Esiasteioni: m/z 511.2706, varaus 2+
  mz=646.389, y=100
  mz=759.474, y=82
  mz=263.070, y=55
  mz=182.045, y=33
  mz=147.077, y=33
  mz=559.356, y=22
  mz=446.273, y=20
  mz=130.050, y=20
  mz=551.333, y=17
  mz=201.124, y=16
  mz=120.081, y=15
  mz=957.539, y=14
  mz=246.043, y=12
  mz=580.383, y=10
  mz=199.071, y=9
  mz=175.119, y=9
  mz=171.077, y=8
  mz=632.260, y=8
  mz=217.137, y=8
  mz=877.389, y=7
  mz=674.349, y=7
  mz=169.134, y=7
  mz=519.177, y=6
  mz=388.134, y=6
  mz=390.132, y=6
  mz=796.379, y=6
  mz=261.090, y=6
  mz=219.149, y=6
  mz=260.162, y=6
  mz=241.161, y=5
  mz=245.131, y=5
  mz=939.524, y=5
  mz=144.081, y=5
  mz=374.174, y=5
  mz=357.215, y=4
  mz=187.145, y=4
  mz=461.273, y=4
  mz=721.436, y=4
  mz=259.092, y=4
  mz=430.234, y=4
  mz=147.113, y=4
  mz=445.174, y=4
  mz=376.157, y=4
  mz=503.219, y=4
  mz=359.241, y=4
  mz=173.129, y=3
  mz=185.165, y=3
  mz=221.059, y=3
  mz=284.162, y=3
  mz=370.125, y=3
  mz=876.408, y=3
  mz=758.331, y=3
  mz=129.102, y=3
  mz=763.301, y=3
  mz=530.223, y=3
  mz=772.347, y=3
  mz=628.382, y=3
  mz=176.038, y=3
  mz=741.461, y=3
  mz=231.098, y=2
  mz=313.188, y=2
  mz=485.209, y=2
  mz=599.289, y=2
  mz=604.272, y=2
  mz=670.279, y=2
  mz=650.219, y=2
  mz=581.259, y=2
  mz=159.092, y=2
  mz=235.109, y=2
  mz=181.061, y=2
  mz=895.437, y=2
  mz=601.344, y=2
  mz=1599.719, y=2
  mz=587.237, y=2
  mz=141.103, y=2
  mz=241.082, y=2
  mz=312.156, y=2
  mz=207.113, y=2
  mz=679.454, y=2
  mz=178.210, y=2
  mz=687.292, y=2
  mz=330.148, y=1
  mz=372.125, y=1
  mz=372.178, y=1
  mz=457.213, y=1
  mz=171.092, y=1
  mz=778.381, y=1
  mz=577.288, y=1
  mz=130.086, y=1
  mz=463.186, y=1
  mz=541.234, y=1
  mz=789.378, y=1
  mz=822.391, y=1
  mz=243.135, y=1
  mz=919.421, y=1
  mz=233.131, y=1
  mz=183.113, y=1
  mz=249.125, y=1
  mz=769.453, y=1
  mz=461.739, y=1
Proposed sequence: DM(+15.99)ISLSAIR (confident)
PTMs: oxidation on M2 | Monoisotopic mass: 1020.5274 Da | Mass error: -0.7 ppm | Matched intensity: 46% | Cleavages seen: 6 of 8 | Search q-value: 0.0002 | From protein: Maternal protein tudor-like isoform X1 (LOC113498000, A0A7E5VZE7) | Species: Trichoplusia ni | Order not fixed by the main ion series: D1-M2, A7-I8
Ions assigned:
ion	m/z
internal-IS-CO	173.129
y1	175.119
internal-IS-H2O	183.113
b2-CH4SO	199.071
internal-IS	201.124
b2	263.070
b3-CH4SO	312.156
y3	359.241
b3	376.157
b4-H2O	445.174
y4	446.273
b4	463.186
y5	559.356
y6-H2O	628.382
y6	646.389
y7-H2O	741.461
y7	759.474

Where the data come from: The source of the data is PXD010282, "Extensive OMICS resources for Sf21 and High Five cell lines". Species in the dataset: Spodoptera frugiperda and Trichoplusia ni. Conditions of this sample: strain: High Five; material: cells; extract: tryptic peptides, high pH reversed-phase prefractionated; method: MaxQuant Andromeda peak list, HCD FTMS. Proteolytic enzyme: trypsin. Fragment peaks have been charge-reduced to 1+ wherever their charge could be determined.